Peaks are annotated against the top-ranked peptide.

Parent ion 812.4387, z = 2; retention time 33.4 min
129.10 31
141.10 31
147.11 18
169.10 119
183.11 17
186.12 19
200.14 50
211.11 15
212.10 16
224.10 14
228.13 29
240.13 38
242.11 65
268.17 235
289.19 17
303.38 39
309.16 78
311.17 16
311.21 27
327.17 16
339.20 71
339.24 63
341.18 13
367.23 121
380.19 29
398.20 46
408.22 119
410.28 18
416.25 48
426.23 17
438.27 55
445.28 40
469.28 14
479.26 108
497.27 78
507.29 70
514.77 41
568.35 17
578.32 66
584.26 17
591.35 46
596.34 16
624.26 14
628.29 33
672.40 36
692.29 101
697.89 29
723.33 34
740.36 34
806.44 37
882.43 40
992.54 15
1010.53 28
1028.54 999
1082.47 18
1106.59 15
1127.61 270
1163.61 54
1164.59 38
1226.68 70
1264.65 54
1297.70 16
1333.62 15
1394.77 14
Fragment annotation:
y1-H2O: 129.10
internal AP-CO: 141.10
y1: 147.11
internal AP: 169.10
y2-H2O: 200.14
b3-H2O: 212.10
internal PSG-H2O: 224.10
internal NI: 228.13
internal APA: 240.13
internal PSG: 242.11
internal PAV: 268.17
y3: 289.19
b4-H2O: 309.16
b4: 327.17
internal VPSG: 341.18
internal PAVV: 367.23
b5-H2O: 380.19
b5: 398.20
y5: 445.28
a6: 469.28
b6-H2O: 479.26
b6: 497.27
y11²⁺: 514.77
a7: 568.35
b7-H2O: 578.32
internal PSGDNI: 584.26
b7: 596.34
y7: 672.40
y15²⁺: 697.89
y11-H2O: 1010.53
y11: 1028.54
y12: 1127.61
y13: 1226.68
y14: 1297.70
y15: 1394.77
Peptide: ASAPAVVPSGDNIGVAAK (very strong)
Modified residues: none; Chemical formula: C70H118N20O24; Calculated monoisotopic mass: 1622.8628 Da; Mass error: +0.0 ppm; Explained intensity: 71%; Cleavages seen: 9 of 17; Measured neutral mass: 1622.863 Da; Termini: one end was not made by the enzyme; Order taken from the database: A1-A3, P8-D11, N12-I13, G14-V15

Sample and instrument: The proteins had been digested by trypsin. Frag. method: HCD.